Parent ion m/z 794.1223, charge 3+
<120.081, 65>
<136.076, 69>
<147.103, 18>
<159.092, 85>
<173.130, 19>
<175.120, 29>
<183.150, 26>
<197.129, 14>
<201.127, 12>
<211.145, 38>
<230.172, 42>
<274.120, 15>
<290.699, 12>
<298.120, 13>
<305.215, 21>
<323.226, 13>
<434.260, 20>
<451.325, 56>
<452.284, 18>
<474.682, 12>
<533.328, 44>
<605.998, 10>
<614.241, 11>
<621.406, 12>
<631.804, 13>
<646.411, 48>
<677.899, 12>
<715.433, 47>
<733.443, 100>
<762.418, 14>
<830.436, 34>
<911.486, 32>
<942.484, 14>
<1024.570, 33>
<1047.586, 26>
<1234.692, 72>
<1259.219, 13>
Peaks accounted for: 175.12 is y1, 911.49 is y7, 1024.57 is y8, 1234.69 is y10, 434.26 is b1, 533.33 is b2, 646.41 is b3, 733.44 is b4, 1047.59 is b6, 715.43 is b4-H2O, 183.15 is internal-PL-CO, 197.13 is internal-VP, 211.15 is internal-PL, 274.12 is internal-SW, 120.08 is F immonium, 136.08 is Y immonium, 159.09 is W immonium, 305.22 is intact tag
Potential peptides: {"[TMTpro]-EVLSWQVPLLFQGLYQR": "confident, 99%"}
Precursor error: +7.4 ppm
Cleavages seen: 9 of 16
Protein match: SID1 transmembrane family member 1 (Sidt1, Q6AXF6)
Protein's organism: Mus musculus

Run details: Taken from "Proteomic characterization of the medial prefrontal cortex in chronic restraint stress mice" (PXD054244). Biological source: Mus musculus. Sample conditions: material: medial prefrontal cortex. The protease used was trypsin. The mass spectrometer was Orbitrap Fusion Lumos.